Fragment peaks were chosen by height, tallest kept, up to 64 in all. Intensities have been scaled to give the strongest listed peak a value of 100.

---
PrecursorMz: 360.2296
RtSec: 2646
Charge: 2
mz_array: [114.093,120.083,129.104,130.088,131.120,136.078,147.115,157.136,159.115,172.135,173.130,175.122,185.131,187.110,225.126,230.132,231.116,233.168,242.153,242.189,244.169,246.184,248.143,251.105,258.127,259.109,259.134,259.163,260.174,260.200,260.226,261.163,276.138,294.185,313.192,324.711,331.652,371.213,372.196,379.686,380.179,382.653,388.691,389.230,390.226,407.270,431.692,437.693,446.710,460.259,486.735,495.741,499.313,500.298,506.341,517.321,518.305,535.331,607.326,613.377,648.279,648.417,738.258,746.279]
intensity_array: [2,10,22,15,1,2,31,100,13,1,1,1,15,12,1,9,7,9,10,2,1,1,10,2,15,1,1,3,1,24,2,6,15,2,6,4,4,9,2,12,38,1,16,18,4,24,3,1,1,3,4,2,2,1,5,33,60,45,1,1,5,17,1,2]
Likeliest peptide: ALQFLK, probability 70%; or ALQFIK, probability 30%
Neutral mass: 718.445 Da
Peak identities (first sequence): a(2)+ at 157.14, y(4)-NH3+ at 518.31, y(4)+ at 535.33, y(4)-H2O+ at 517.32, y(1)+ at 147.12, y(3)+ at 407.27, y(2)+ at 260.20, y(1)-H2O+ at 129.10, y(5)+ at 648.42, y(1)-NH3+ at 130.09, int. QF at 276.14, b(2)+ at 185.13, int. QF-CO at 248.14, immonium F at 120.08, int. LQ at 242.15, int. FL-CO at 233.17, b(3)+ at 313.19, int. FL at 261.16, y(5)++ at 324.71, b(4)+ at 460.26, y(2)-H2O+ at 242.19

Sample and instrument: The biological source of the sample is Homo sapiens. Protease: trypsin. These are HCD spectra.